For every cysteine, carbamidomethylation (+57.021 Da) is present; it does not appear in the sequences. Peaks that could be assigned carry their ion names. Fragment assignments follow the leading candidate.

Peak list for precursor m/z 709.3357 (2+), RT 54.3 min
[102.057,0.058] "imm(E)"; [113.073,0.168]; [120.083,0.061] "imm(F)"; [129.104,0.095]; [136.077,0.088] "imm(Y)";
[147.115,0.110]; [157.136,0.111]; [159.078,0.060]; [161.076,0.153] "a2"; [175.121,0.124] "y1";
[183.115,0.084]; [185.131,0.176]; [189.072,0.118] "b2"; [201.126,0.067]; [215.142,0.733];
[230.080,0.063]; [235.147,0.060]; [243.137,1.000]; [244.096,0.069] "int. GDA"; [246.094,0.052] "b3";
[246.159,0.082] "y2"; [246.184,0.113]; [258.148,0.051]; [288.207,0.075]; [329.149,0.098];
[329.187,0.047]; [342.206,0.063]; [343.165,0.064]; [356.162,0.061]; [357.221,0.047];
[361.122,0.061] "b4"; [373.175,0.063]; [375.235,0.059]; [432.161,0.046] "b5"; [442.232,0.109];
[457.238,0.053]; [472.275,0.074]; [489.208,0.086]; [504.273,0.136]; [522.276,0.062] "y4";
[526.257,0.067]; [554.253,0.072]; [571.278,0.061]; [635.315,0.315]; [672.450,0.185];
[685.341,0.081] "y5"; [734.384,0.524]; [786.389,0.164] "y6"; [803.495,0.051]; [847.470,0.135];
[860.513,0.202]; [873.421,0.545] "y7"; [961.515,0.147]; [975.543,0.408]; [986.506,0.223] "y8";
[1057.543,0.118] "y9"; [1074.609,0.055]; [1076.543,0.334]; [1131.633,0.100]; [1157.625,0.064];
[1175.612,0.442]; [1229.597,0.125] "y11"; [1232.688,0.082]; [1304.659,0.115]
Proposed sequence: GMGDALSTYFEAR 0.99
Calculated monoisotopic mass: 1416.6344 Da
Explained intensity: 23%
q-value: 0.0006
Residues the ladder does not order: G1-M2, F10-E11

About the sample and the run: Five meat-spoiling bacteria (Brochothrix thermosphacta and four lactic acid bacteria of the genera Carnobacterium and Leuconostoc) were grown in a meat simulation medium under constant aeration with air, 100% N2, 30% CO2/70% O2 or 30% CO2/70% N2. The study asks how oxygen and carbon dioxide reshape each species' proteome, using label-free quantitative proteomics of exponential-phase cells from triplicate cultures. Experimental condition: material: bacterial cells; medium: meat simulation medium; time: exponential growth phase. Cleavage enzyme: trypsin. MS2 spectra: HCD, acquired on Q Exactive HF-X.